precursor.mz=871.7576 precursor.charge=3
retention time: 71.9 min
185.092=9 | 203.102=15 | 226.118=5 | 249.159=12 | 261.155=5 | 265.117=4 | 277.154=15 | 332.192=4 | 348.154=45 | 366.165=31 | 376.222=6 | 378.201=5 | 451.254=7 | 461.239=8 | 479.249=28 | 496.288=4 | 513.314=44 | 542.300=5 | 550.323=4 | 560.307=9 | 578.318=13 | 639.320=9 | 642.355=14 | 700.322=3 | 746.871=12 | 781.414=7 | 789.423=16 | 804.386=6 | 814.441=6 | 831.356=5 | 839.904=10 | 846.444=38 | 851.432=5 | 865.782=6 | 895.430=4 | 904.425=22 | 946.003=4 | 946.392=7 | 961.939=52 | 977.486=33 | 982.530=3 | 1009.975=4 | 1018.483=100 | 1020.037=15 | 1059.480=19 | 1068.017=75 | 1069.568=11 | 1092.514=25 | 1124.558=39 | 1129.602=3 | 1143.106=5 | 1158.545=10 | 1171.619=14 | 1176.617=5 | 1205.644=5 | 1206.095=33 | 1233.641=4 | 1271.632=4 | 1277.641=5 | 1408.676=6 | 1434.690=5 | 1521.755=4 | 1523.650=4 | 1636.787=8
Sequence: TTYLVLDEADRMLDMGFEPQIR, very high
Modified residues: none; Elemental formula: C114H181N29O37S2; Monoisotopic mass: 2612.2615 Da; Precursor error: -4.0 ppm; Explained intensity: 82%; Backbone bonds with an ion: 17 of 21; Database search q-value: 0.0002; Source protein: Probable ATP-dependent RNA helicase DDX5 (DDX5, P17844); Organism: Homo sapiens
Ion assignments:
185.092 → b2-H2O
203.102 → b2
226.118 → PQ internal
249.159 → YL-CO internal
265.117 → TY internal
277.154 → YL internal
348.154 → b3-H2O
366.165 → b3
376.222 → YLV internal
378.201 → TYL internal
451.254 → a4
461.239 → b4-H2O
479.249 → b4
496.288 → y4-NH3
513.314 → y4
550.323 → a5
560.307 → b5-H2O
578.318 → b5
639.320 → b11^2
642.355 → y5
746.871 → y12^2
789.423 → y6
804.386 → y13^2
839.904 → y14^2
846.444 → y7
904.425 → y15^2
961.939 → y16^2
977.486 → y8
1009.975 → y17-NH3^2
1018.483 → y17^2
1068.017 → y18^2
1092.514 → y9
1124.558 → y19^2
1206.095 → y20^2
1277.641 → b11
1408.676 → b12
1521.755 → b13
1636.787 → b14

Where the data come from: Derived from Homo sapiens. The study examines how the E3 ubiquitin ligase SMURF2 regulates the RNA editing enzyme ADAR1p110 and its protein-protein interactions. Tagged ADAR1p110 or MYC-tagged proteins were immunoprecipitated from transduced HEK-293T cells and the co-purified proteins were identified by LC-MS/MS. The sample: strain: HEK-293T; material: cells. Proteins were digested with trypsin. Setup: Q Exactive, HCD.